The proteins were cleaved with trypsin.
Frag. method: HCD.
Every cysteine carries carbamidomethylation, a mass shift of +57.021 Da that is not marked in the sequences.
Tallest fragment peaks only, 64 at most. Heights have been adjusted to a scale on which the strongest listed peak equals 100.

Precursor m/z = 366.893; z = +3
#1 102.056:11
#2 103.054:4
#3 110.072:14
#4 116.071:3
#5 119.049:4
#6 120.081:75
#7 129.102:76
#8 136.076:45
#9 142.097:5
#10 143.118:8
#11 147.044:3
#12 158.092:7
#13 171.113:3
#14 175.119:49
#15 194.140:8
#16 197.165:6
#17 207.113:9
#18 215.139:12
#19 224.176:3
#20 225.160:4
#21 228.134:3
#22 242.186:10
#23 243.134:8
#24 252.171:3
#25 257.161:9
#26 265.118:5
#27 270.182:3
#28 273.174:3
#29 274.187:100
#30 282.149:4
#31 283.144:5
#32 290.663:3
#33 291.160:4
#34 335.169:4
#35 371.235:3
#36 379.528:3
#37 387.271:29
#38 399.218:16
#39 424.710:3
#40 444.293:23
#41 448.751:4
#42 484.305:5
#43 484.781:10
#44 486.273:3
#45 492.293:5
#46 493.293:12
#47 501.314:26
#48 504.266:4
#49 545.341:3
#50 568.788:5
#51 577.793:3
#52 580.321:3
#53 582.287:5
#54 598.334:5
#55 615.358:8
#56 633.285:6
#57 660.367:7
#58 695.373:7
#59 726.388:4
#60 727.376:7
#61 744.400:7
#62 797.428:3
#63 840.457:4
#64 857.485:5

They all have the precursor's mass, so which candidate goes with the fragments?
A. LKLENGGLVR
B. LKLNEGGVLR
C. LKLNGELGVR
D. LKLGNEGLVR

The answer is A. Compare the matched b and y ions: 11 for A, 9 for B, 7 for C and 9 for D.

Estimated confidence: very strong, 99%
Fragment assignments: 102.056 is E immonium, 143.118 is internal GL-CO, 158.092 is y1-NH3, 171.113 is internal GL, 175.119 is y1, 194.140 is y3^2, 215.139 is internal LE-CO, 224.176 is b2-H2O, 225.160 is b2-NH3, 228.134 is internal GGL, 242.186 is b2, 243.134 is internal LE, 257.161 is y2-NH3, 270.182 is internal GLV, 274.187 is y2, 387.271 is y3, 444.293 is y4, 484.781 is y9-NH3^2, 493.293 is y9^2, 501.314 is y5, 598.334 is y6-NH3, 615.358 is y6, 695.373 is b7-NH3, 726.388 is y7-H2O, 727.376 is y7-NH3, 744.400 is y7, 840.457 is y8-NH3, 857.485 is y8